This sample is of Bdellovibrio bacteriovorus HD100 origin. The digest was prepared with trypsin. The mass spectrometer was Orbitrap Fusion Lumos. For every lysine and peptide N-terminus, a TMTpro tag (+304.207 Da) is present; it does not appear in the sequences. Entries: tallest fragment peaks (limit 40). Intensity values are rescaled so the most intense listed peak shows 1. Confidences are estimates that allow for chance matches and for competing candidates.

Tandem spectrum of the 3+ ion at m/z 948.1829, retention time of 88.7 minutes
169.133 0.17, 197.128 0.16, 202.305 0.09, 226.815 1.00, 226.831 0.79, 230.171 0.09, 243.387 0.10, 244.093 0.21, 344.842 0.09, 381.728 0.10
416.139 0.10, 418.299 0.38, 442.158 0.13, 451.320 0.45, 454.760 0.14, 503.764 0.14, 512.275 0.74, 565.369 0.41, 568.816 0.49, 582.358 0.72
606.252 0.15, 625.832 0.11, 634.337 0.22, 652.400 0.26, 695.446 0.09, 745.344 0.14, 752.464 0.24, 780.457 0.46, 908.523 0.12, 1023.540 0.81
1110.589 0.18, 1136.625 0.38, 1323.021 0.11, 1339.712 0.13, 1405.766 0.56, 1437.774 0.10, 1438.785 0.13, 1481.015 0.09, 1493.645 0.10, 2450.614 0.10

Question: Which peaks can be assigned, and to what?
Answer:
451.320 → y(1) +K
582.358 → y(2) +M
695.446 → y(3) +I
752.464 → y(4) +G
1110.589 → y(7) +DEN
1405.766 → y(10) +PVV
418.299 → b(1) +I
565.369 → b(2) +F
652.400 → b(3) +S
780.457 → b(4) +Q
908.523 → b(5) +Q
1023.540 → b(6) +D
1136.625 → b(7) +L
1437.774 → b(10) +MAV
169.133 → int. VP-CO
197.128 → int. VP
244.093 → int. QD
416.139 → int. DENG
1438.785 → b(10)+i

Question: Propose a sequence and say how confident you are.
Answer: IFSQQDLMAVPVVDENGIMK (0.99)